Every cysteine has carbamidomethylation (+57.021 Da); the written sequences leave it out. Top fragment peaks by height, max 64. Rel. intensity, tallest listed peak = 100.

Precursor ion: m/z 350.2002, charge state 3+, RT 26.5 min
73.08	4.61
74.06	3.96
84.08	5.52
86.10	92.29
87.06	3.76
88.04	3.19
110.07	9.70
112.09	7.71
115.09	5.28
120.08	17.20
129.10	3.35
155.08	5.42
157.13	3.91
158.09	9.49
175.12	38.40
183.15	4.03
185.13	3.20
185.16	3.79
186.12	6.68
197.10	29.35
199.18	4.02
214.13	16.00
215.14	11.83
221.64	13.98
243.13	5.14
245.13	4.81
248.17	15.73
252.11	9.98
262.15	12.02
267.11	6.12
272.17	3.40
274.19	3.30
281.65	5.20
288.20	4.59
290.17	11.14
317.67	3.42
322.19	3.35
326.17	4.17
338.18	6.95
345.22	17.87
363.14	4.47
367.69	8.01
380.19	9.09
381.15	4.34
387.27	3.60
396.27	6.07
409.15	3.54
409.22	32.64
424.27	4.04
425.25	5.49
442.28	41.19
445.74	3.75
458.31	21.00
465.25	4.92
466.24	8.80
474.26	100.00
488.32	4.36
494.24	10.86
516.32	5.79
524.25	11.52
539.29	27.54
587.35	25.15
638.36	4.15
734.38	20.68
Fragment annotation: y1 +R 175.12; y2 +L 288.20; y3 +G 345.22; y4 +P 442.28; y4++ 221.64; b2 +IE 243.13; b3 +H 380.19; b4 +N 494.24; y1-NH3 158.09; y4-H2O 424.27; y4-NH3 425.25; a2 215.14; a4 466.24; int. EHN-H2O 363.14; int. EHN 381.15; Imm-L/I 86.10; Imm-N 87.06; Imm-H 110.07; Imm-R-NH3 112.09
What it could be:
1) IEHNIPGLR	99%
Monoisotopic mass: 1047.5825 Da
Precursor error: -3.6 ppm
Share of listed intensity explained: 38%
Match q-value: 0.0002
Species: Frankia alni

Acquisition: Origin (species): Frankia alni ACN14a. The sample: strain: ACN14a. Protein digestion was performed with trypsin. These spectra were measured on Q Exactive.